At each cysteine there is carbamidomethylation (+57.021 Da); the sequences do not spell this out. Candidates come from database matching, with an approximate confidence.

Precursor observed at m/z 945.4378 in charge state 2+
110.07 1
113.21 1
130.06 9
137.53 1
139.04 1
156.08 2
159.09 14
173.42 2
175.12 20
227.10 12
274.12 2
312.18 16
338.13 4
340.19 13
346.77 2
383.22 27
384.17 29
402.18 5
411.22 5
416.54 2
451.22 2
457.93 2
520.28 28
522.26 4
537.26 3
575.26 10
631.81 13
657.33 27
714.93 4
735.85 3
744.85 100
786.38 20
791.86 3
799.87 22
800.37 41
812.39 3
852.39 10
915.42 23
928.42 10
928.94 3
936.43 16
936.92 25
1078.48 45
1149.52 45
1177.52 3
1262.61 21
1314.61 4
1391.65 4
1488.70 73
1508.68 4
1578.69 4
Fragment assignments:
175.12 → y1 +R
312.18 → y2 +H
383.22 → y3 +A
520.28 → y4 +H
657.33 → y5 +H
786.38 → y6 +E
915.42 → y7 +E
1078.48 → y8 +Y
1149.52 → y9 +A
575.26 → y9++
1262.61 → y10 +L
631.81 → y10++
1391.65 → y11 +E
1488.70 → y12 +P
744.85 → y12++
852.39 → y14++ +SQ
274.12 → b2 +WS
402.18 → b3 +Q
812.39 → b7
1578.69 → b13
735.85 → y12-H2O++
799.87 → y13-H2O++
800.37 → y13-NH3++
384.17 → b3-H2O
936.43 → p-H2O++
936.92 → p-NH3++
227.10 → int. PE
340.19 → int. PEL
411.22 → int. PELA
110.07 → imm H
159.09 → imm W
Proposed sequence: WSQPELAYEEHHAHR
Match confidence: confident
Calculated monoisotopic mass: 1888.8605 Da; Share of listed intensity explained: 91%; Cleavages seen: 14 of 14; Source protein: Xaa-Arg dipeptidase (PM20D2, Q8IYS1); Position in protein: 46-60; Taxon: Homo sapiens; Observed mass: 1888.861 Da

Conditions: The sample is from Homo sapiens. Fragmentation technique: HCD.